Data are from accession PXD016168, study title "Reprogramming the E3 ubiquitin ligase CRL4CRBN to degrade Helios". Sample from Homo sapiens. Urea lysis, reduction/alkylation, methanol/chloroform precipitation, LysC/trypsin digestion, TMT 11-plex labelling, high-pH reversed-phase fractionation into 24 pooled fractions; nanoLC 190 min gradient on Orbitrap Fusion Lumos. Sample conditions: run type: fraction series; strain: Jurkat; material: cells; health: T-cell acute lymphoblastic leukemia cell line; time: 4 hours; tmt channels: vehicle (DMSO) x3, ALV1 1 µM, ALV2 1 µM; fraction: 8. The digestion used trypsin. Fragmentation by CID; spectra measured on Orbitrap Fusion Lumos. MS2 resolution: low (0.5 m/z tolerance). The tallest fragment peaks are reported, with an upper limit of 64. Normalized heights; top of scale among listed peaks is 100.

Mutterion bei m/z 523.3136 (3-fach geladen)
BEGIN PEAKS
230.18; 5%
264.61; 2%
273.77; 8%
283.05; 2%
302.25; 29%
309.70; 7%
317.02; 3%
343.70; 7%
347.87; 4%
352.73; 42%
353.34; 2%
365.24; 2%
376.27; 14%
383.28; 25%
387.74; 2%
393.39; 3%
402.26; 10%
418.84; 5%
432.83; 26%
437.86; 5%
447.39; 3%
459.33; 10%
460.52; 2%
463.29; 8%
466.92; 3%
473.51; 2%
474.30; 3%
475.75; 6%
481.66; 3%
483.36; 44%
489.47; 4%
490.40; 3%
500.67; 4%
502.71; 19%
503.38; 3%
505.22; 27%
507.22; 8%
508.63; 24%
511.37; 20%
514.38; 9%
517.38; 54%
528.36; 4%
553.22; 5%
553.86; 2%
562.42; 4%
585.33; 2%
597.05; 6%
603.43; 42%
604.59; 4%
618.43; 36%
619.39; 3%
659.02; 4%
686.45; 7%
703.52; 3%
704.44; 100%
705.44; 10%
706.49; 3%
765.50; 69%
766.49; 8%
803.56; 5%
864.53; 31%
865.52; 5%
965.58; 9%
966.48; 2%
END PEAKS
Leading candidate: [TMT6plex]-FLQFVTGT[Dehydrated]SK[TMT6plex]
P(correct): 85%
Alternatives: another sequence or form, 15%
Formula: C69[13C]8H120N14[15N]2O18
Precursor mass error: +0.9 ppm
Backbone bonds with an ion: 6 of 9
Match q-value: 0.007
Source protein: E3 ubiquitin-protein ligase HUWE1 (HUWE1, Q7Z6Z7)
Species: Homo sapiens
What each peak is: y5 at 704.44, b4 at 765.50, precursor-H2O^3 at 517.38, b6^2 at 483.36, y4 at 603.43, y5^2 at 352.73, b3 at 618.43, b5 at 864.53, y4^2 at 302.25, b5^2 at 432.83, b4^2 at 383.28, b7-H2O^2 at 502.71, y1 at 376.27, y5+i at 705.44, y6^2 at 402.26, b6 at 965.58, y2 at 463.29, b4+i at 766.49, y5-H2O at 686.45, y7^2 at 475.75, b5+i at 865.52, y6 at 803.56, y3-H2O at 528.36, y4+i at 604.59, b3+i at 619.39, y4-H2O at 585.33, b6+i at 966.48